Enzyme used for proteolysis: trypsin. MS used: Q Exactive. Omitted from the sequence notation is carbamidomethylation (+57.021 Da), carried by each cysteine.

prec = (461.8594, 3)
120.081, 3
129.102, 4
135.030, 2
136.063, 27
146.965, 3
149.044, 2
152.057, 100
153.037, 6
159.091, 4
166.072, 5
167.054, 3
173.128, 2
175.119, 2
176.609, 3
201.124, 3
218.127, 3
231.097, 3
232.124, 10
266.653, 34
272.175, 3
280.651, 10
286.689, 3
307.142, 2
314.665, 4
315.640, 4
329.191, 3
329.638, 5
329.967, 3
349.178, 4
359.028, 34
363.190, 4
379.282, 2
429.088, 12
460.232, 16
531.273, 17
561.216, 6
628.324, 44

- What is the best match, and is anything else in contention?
  1. S(+79.97)RGPT(+79.97)PPAMGPR, firm

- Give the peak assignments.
  y_1 = 175.119; y_2 = 272.175; y_6²⁺ = 314.665; y_3 = 329.191; b_6-H3PO4²⁺ = 329.638; y_7²⁺ = 363.190; y_4 = 460.232; y_5 = 531.273; b_5-H3PO4 = 561.216; y_6 = 628.324

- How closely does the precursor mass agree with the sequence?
  Against the calculated m/z of 461.8595, the error is -0.3 ppm.

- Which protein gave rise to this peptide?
  MAP7 domain-containing protein 1 (MAP7D1, Q3KQU3), residues 93 to 104.

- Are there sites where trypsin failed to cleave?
  n = 1; after R2.